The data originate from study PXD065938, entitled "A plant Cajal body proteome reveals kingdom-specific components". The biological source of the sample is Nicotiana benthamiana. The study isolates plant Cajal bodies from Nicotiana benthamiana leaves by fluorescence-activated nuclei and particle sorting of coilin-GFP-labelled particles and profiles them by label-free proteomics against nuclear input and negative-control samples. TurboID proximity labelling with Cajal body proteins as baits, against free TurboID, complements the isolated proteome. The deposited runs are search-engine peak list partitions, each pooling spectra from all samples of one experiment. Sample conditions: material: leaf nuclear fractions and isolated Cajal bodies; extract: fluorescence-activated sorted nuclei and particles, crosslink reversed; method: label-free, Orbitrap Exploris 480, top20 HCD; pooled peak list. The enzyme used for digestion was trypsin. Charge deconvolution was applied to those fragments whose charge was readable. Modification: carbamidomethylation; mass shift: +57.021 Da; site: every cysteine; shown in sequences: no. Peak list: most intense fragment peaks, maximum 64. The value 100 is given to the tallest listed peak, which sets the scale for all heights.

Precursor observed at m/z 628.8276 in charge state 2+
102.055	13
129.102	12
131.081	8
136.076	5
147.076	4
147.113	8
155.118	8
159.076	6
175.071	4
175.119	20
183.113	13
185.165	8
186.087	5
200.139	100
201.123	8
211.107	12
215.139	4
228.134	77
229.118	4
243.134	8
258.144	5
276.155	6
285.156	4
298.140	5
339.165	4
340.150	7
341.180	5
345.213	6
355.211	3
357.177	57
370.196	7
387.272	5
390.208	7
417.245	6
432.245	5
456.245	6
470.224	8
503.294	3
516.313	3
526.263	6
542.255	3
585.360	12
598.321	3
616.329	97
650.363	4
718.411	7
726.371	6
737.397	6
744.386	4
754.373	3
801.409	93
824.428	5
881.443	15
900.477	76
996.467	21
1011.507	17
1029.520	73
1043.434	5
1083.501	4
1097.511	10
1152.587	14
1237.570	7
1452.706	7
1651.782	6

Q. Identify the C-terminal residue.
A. It is lysine (K).

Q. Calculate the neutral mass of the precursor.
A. In daltons, 1255.641, from (m/z − 1.00728) × 2.

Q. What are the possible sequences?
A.
1. NLEVGQPSGVEK, probability 0.99

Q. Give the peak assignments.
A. [(200.14, "a2+"), (616.33, "y6+"), (801.41, "y8+"), (228.13, "b2+"), (900.48, "y9+"), (1029.52, "y10+"), (357.18, "b3+"), (1011.51, "y10-H2O+"), (102.06, "imm(E)"), (129.10, "y1-H2O+"), (211.11, "b2-NH3+"), (243.13, "int. LE"), (147.11, "y1+"), (201.12, "int. EV-CO"), (470.22, "int. PSGVE"), (340.15, "b3-NH3+"), (456.25, "b4+"), (276.16, "y2+"), (726.37, "y7-H2O+"), (186.09, "int. GQ"), (432.25, "y4+"), (258.14, "y2-H2O+"), (341.18, "int. PSGV"), (285.16, "int. VGQ"), (229.12, "int. EV"), (744.39, "y7+"), (339.17, "b3-H2O+"), (215.14, "int. LE-CO"), (598.32, "y6-H2O+")]